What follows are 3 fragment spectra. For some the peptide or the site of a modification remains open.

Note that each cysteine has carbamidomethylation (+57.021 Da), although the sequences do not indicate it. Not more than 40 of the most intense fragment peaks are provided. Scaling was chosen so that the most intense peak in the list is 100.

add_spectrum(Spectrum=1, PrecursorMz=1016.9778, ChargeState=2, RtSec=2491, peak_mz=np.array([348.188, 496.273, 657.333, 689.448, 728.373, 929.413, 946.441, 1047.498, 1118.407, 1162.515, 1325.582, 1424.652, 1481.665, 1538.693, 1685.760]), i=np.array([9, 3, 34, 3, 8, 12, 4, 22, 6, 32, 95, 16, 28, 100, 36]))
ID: ALYFGGVYDTW[+31.9898]APGGGDVR (90%)
Fragment assignments:
657.33	y7
728.37	y8
929.41	y9-NH3
946.44	y9
1047.50	y10
1162.52	y11
1325.58	y12
1424.65	y13
1481.67	y14
1538.69	y15
1685.76	y16

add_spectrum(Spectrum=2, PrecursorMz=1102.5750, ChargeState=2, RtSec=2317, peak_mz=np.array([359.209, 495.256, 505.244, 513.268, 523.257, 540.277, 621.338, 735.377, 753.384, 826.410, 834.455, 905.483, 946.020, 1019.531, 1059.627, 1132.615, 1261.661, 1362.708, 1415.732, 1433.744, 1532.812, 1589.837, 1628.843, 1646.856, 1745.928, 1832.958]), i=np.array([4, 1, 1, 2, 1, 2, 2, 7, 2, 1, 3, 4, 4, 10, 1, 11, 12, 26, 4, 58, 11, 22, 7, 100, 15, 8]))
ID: GSLNSVGGVATEINAVNYVSPR (99%)
Fragment assignments:
359.21	y3
540.28	b6-H2O
621.34	y5
735.38	y6
834.46	y7
905.48	y8
1019.53	y9
1132.62	y10
1261.66	y11
1362.71	y12
1415.73	y13-H2O
1433.74	y13
1532.81	y14
1589.84	y15
1628.84	y16-H2O
1646.86	y16
1745.93	y17
1832.96	y18

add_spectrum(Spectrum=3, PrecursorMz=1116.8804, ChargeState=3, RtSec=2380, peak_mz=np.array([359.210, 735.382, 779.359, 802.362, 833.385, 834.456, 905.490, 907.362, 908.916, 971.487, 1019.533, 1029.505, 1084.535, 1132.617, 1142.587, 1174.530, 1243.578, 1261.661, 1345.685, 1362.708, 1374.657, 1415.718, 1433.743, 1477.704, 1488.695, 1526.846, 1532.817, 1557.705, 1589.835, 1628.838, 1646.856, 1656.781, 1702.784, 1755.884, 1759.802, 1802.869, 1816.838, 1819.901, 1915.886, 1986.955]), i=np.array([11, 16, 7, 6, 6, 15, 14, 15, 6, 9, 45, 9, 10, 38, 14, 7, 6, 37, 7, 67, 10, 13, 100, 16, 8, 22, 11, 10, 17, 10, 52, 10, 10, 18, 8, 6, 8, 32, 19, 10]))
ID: SAEYM[+15.9949]THAPLGSLNS[+27.9949]VGGVATEINAVNYVSPR (75%) or SAEYMTH[+15.9949]APLGSLNS[+27.9949]VGGVATEINAVNYVSPR (10%)
Too few site-determining ions to place the modification firmly.
Fragment assignments for the first candidate:
359.21	y3
735.38	y6
802.36	b15²⁺
834.46	y7
905.49	y8
907.36	b8
908.92	b18²⁺
1019.53	y9
1132.62	y10
1174.53	b11
1261.66	y11
1345.69	y12-NH3
1362.71	y12
1374.66	b13
1415.72	y13-H2O
1433.74	y13
1488.70	b14
1532.82	y14
1589.84	y15
1628.84	y16-H2O
1646.86	y16
1702.78	b16
1759.80	b17
1816.84	b18
1915.89	b19
1986.96	b20

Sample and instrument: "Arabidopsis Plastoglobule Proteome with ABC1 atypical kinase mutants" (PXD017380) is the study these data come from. The sample under study is from Arabidopsis thaliana. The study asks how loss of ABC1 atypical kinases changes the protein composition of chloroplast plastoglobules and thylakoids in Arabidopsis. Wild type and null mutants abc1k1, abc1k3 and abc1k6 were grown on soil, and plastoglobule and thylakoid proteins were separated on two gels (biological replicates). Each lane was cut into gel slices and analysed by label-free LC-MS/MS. Enzyme: trypsin. Data acquired on Q Exactive.